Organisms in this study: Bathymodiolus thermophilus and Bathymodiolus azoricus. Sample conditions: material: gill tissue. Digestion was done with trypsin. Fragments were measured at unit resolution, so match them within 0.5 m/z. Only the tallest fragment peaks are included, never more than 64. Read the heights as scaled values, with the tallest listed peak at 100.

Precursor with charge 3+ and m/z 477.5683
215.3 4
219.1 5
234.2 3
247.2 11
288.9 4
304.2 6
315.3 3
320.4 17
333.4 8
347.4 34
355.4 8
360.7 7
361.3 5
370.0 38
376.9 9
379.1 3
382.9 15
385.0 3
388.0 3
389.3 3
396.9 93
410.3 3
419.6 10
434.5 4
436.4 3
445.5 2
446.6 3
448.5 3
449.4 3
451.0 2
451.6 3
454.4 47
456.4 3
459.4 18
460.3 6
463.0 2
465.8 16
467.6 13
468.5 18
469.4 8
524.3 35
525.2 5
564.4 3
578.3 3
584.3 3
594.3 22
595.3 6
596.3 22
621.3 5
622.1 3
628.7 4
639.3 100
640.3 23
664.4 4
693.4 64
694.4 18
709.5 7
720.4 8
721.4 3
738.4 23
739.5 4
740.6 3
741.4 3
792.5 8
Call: KYSSQVVDGYER
Assignment confidence: high, 99%
Modified residues: none
Elemental formula: C62H95N17O22
Monoisotopic mass: 1429.6838 Da
Intensity explained: 68%
Bond coverage: 5 of 11
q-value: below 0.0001
Residues the ladder does not order: K1-Q5, G9-Y10, E11-R12
Assigned peaks: 304.2: y2, 320.4: y5^2, 347.4: b6^2, 370.0: y6^2, 396.9: b7^2, 419.6: y7^2, 454.4: b8^2, 524.3: y4, 525.2: y4 13C, 594.3: b5, 595.3: b5 13C, 621.3: y5-H2O, 639.3: y5, 640.3: y5 13C, 693.4: b6, 694.4: b6 13C, 720.4: y6-H2O, 738.4: y6, 739.5: y6 13C, 792.5: b7